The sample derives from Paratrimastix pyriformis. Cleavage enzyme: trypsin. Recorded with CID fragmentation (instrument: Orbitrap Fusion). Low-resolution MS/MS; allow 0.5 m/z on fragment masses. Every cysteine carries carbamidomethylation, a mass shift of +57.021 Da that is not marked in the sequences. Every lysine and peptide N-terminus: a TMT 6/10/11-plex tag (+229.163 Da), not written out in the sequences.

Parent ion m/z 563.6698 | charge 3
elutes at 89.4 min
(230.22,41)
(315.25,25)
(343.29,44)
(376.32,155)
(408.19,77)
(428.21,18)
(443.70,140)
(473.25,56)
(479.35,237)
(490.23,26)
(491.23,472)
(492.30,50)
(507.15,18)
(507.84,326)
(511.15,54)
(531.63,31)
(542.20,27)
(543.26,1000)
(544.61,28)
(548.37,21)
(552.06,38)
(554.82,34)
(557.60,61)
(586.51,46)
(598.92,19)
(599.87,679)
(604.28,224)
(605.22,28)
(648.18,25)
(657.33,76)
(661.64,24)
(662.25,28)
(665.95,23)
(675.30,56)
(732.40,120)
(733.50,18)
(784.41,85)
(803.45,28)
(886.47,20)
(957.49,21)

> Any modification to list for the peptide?
No modifications to list.

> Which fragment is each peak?
376.32 y1 +K, 491.23 y2 +D, 604.28 y3 +L, 675.30 y4 +A, 732.40 y5 +G, 803.45 y6 +A, 408.19 b6²⁺, 886.47 b7 +A, 443.70 b7²⁺, 957.49 b8 +A, 479.35 b8²⁺, 507.84 b9²⁺ +G, 543.26 b10²⁺ +A, 599.87 b11²⁺ +L, 492.30 y2 M+1, 605.22 y3 M+1, 733.50 y5 M+1

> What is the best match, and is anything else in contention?
TLATQAAAGALDK (confidence 0.99)

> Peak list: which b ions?
b6, b7, b8, b9, b10 and b11.